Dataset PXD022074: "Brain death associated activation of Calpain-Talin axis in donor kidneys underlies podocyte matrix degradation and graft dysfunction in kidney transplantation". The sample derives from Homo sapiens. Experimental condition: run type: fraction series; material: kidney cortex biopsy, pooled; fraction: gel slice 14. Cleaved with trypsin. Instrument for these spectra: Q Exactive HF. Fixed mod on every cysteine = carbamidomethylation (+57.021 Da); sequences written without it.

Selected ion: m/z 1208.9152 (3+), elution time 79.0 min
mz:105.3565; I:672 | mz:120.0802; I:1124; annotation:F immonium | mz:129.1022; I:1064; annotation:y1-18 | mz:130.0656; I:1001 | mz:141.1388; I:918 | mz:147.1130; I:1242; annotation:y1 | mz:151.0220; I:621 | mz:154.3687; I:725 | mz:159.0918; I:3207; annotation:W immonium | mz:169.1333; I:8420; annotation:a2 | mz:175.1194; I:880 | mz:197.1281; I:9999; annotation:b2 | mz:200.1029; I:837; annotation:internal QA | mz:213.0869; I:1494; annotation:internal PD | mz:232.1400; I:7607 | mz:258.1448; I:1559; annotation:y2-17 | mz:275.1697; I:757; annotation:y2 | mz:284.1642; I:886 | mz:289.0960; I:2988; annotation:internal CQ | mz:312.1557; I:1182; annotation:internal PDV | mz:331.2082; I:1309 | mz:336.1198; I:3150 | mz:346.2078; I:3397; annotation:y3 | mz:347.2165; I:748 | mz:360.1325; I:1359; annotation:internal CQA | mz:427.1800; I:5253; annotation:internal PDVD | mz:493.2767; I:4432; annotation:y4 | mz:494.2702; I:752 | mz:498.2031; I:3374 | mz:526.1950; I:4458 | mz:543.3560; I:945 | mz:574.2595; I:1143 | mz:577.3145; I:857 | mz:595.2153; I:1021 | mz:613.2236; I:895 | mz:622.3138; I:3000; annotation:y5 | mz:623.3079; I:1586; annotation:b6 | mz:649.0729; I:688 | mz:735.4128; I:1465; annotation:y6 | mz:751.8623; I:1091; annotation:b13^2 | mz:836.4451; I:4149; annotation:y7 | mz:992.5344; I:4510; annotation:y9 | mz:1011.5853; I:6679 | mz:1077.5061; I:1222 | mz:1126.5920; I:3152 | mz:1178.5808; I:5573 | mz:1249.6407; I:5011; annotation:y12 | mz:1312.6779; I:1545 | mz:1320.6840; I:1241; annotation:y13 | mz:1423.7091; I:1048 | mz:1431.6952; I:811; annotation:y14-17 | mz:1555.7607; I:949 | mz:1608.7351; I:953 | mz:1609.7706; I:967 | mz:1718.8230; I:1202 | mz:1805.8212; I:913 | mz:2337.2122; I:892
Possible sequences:
1. [+26.0157]-VAPDVDFKAFEEQLQSWCQAAGEGVTLEFAQK | 0.40